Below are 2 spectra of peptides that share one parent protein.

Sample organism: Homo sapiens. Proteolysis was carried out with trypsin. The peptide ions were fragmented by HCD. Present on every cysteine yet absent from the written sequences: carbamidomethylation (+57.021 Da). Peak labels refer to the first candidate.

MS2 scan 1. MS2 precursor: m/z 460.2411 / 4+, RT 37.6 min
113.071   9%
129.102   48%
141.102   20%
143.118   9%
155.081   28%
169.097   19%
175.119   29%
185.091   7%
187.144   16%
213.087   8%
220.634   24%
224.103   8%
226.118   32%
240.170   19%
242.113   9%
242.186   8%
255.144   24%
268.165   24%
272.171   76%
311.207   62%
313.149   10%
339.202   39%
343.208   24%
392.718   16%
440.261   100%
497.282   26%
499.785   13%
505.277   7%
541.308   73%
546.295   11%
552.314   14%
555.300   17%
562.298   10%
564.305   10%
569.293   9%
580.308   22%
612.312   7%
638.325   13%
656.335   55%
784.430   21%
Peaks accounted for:
175.119 y1 +R
272.171 y2 +P
343.208 y3 +A
440.261 y4 +P
220.634 y4++
541.308 y5 +T
656.335 y6 +D
784.430 y7 +K
392.718 y7++
499.785 y9++ +TL
564.305 y10++ +E
169.097 b2 +AP
226.118 b3 +G
339.202 b4 +I
580.308 b7 +PSG
255.144 y2-NH3
638.325 y6-H2O
555.300 y10-H2O++
505.277 b6-H2O
562.298 b7-H2O
141.102 a2
311.207 a4
552.314 a7
155.081 PG internal
185.091 PS internal
224.103 PSG-H2O internal
242.113 PSG internal
242.186 LK internal
268.165 PGI internal
Candidates, best first:
* APGIPSGMETLKDTPAPR (very strong)

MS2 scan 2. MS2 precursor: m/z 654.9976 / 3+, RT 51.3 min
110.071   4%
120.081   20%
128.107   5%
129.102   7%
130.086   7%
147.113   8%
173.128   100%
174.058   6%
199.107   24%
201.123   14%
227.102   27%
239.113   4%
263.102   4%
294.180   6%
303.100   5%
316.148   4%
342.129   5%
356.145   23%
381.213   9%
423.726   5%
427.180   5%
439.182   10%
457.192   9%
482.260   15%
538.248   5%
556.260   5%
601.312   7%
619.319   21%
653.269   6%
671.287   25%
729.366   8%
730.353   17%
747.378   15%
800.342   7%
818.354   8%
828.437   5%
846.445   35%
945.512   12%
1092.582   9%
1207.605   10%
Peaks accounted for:
147.113 y1 +K
294.180 y2 +F
381.213 y3 +S
482.260 y4 +T
619.319 y5 +H
747.378 y6 +Q
846.445 y7 +V
423.726 y7++
945.512 y8 +V
1092.582 y9 +F
1207.605 y10 +D
201.123 b2 +SL
556.260 b5 +PEE
129.102 y1-H2O
130.086 y1-NH3
601.312 y5-H2O
729.366 y6-H2O
730.353 y6-NH3
828.437 y7-H2O
538.248 b5-H2O
173.128 a2
199.107 PE-CO internal
227.102 PE internal
239.113 HT internal
263.102 DF internal
316.148 TVD internal
356.145 PEE internal
457.192 PEET internal
671.287 PEETVD internal
110.071 immonium H
120.081 immonium F
Candidates, best first:
* SLPEETVDFVVQHTSFK (very strong)

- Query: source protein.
  Sulfotransferase 1A1 (SULT1A1, P50225).

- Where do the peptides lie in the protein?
  APGIPSGMETLKDTPAPR (86-103), SLPEETVDFVVQHTSFK (214-230).

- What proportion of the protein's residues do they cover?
  35 of 295 residues, which is 12%.